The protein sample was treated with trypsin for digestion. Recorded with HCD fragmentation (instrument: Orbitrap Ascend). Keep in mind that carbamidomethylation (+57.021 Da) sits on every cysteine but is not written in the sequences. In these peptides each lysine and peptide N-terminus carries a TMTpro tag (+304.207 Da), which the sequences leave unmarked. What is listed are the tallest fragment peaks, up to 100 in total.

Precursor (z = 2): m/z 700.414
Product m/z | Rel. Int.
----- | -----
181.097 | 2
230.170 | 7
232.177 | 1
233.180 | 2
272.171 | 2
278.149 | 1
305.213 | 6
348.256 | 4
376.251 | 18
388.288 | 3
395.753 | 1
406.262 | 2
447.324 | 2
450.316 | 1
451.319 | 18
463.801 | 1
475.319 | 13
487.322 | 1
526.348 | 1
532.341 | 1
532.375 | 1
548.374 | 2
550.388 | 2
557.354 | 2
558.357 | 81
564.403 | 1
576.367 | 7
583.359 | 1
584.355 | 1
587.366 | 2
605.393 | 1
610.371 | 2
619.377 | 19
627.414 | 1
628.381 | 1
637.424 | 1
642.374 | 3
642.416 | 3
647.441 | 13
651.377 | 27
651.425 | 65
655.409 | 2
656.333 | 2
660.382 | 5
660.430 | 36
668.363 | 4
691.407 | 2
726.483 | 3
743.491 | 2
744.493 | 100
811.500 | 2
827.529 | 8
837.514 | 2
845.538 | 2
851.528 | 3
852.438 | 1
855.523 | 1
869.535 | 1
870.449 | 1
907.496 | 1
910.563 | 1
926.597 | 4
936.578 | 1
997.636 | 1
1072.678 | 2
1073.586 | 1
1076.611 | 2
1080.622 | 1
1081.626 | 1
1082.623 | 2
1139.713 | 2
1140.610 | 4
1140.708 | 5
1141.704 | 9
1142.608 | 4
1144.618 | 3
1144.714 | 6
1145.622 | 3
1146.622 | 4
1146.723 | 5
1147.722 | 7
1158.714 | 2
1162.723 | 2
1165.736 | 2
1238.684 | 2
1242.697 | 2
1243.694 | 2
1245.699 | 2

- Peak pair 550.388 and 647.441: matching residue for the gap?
  Between the peaks lies a gap of 97.053, matching proline (P), for which the residue mass is 97.053.

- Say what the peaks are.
  451.319: y1, 550.388: y2, 647.441: y3, 744.493: y4, 376.251: b1, 475.319: b2, 656.333: b3, 532.375: y2-H2O, 726.483: y4-H2O, 827.529: y5-H3PO4, 907.496: y5-H2O, 926.597: y6-H3PO4, 463.801: y6-H3PO4 2+, 558.357: b3-H3PO4, 655.409: b4-H3PO4, 851.528: b6-H3PO4, 348.256: a1, 447.324: a2, 651.425: parent-H3PO4 2+, 691.407: parent-H2O 2+, 305.213: whole tag

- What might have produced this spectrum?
  AVT(+79.97)PPVK (0.99)